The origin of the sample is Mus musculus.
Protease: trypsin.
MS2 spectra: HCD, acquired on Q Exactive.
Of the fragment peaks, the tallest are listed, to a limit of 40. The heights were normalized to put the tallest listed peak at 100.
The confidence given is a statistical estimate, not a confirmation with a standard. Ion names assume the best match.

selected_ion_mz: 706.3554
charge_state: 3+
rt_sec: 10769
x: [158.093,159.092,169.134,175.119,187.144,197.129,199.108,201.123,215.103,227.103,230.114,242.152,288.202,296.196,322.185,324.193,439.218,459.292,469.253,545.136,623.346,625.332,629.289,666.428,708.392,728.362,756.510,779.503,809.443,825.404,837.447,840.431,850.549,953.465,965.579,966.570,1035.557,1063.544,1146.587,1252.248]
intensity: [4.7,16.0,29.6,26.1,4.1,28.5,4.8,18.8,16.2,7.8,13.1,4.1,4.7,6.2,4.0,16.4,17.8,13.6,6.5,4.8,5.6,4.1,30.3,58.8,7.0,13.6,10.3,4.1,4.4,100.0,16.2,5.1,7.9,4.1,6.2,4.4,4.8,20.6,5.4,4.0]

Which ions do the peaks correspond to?
175.12 is y1 +R, 322.19 is y2 +F, 469.25 is y3 +F, 629.29 is y4 +C(cam), 728.36 is y5 +V, 825.40 is y6 +P, 953.47 is y7 +Q, 324.19 is b3 +(pyro)-QLV, 439.22 is b4 +D, 708.39 is b6 +IR, 837.45 is b7 +E, 1063.54 is b9 +PE, 158.09 is y1-NH3, 1146.59 is b10-H2O, 197.13 is a2, 296.20 is a3, 199.11 is int EP-CO, 215.10 is int VD, 227.10 is int EP, 230.11 is int TQ

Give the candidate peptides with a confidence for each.
(pyro)-QLVDIREPETQPVC(cam)FFR - 99%

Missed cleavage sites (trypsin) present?
Missed sites: 1, after R6.